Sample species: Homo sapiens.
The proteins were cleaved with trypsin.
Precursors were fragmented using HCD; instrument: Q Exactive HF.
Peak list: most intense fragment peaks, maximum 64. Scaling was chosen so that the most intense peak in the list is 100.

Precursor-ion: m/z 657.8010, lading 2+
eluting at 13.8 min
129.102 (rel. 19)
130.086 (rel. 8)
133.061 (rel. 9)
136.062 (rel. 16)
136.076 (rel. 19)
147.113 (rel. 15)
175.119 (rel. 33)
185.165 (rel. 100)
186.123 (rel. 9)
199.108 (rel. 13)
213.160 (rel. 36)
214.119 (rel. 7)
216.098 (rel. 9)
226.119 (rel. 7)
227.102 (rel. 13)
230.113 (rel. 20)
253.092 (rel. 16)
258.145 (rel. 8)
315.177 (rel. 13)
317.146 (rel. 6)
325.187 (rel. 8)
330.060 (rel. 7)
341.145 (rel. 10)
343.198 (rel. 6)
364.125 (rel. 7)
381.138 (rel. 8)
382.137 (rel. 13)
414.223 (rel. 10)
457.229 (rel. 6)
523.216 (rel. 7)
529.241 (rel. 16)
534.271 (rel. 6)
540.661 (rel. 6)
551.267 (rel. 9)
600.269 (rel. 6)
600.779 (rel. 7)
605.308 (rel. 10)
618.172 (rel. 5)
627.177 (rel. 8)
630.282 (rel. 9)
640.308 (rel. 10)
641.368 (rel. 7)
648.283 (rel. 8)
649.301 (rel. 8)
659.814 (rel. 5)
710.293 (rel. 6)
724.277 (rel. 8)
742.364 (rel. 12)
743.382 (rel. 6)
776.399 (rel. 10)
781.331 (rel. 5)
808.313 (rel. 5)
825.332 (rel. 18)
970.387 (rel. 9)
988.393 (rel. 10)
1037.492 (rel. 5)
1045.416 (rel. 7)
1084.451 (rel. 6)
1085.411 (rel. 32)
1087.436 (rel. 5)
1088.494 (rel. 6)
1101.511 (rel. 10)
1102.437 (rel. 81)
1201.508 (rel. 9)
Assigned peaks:
- 147.113: y_1
- 534.271: y_4
- 605.308: y_5
- 742.364: y_6
- 1088.494: y_9
- 227.102: b_2
- 341.145: b_3
- 710.293: b_6
- 781.331: b_7
- 129.102: y_1-H2O
- 130.086: y_1-NH3
- 258.145: y_2-NH3
- 600.269: y_10-H2O^2
- 199.108: a_2
Ranking: {"PENTMHAMQQK": 0.90}
Monoisotopic mass: 1313.5856 Da
Mass error: +1.4 ppm
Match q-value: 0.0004
From protein: Alpha-actinin-1 (ACTN1, P12814)
Protein positions: 302-312
Protein's organism: Homo sapiens
Observed mass: 1313.587 Da
Peptide ends: one end was not made by the enzyme
Residues whose order the peaks leave open: P1-E2, T4-M5, M8-Q10